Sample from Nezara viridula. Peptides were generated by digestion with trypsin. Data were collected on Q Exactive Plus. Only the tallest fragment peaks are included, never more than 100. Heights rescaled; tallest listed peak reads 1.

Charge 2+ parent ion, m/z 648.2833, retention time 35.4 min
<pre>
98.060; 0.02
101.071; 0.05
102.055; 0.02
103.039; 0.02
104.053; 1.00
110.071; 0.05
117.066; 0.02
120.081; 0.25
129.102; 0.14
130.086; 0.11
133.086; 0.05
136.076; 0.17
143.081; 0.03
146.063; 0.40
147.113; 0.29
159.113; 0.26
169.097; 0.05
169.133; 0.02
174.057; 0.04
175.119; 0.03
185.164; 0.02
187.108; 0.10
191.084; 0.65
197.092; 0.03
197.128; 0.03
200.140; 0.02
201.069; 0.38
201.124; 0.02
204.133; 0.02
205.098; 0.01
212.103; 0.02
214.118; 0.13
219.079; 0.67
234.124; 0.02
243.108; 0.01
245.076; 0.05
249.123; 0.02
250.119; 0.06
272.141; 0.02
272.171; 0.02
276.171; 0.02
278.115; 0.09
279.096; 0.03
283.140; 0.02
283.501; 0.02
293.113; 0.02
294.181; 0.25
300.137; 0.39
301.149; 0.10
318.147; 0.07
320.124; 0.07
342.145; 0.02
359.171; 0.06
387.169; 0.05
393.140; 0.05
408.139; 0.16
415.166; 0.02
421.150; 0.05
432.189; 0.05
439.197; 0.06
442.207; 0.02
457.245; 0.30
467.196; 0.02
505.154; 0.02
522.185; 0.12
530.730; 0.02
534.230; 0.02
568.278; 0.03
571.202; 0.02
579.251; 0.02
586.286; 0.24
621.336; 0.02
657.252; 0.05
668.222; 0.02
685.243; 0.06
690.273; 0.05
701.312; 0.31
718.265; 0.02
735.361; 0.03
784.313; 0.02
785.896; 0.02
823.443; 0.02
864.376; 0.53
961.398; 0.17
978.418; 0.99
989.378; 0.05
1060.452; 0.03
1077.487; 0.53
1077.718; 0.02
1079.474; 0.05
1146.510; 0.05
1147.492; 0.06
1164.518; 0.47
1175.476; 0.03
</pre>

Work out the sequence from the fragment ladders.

The 2+ precursor at m/z 648.2833 corresponds to a neutral mass of 1294.552 Da.

The y series is read from the C-terminus and starts from water plus a proton (19.018):
y1 147.113: +128.095 = K
y2 294.181: +147.068 = F
y3 457.245: +163.064 = Y
y4 586.286: +129.041 = E
y5 701.312: +115.026 = D
y6 864.376: +163.064 = Y
y7 978.418: +114.042 = N
y8 1077.487: +99.069 = V
y9 1164.518: +87.031 = S
Gap from the last y ion to MH+: 131.04 = M

b series, N-terminal end first, starting from the mass of a proton (1.007):
b2 219.079: +218.072 = a gap that could be A + M(+15.99), or M + S
b3 318.147: +99.068 = V
b4 432.189: +114.042 = N

The spectrum is assigned to MSVNYDEYFK, calculated mass 1294.554 Da.

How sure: very high
Interpreted peaks: y1 at 147.113 | y2 at 294.181 | y3 at 457.245 | y4 at 586.286 | y5 at 701.312 | y6 at 864.376 | y7 at 978.418 | y8 at 1077.487 | y9 at 1164.518 | b2 at 219.079 | b3 at 318.147 | b4 at 432.189 | y1-H2O at 129.102 | y1-NH3 at 130.086 | y2-H2O at 276.171 | y4-H2O at 568.278 | y7-NH3 at 961.398 | y8-NH3 at 1060.452 | y8-NH3²⁺ at 530.730 | y9-H2O at 1146.510 | y9-NH3 at 1147.492 | b2-H2O at 201.069 | b3-H2O at 300.137 | b4-NH3 at 415.166 | a2 at 191.084 | internal SV-CO at 159.113 | internal SV-H2O at 169.097 | internal SV at 187.108 | internal VN at 214.118 | internal DE at 245.076 | internal NY-CO at 250.119 | internal NY at 278.115 | internal YD at 279.096 | internal SVN-H2O at 283.140 | internal EY at 293.113 | internal SVN at 301.149 | internal NYD at 393.140 | internal YDE at 408.139 | internal NYDE at 522.185 | internal YDEY at 571.202 | Imm-E at 102.055 | Imm-M at 104.053 | Imm-F at 120.081 | Imm-Y at 136.076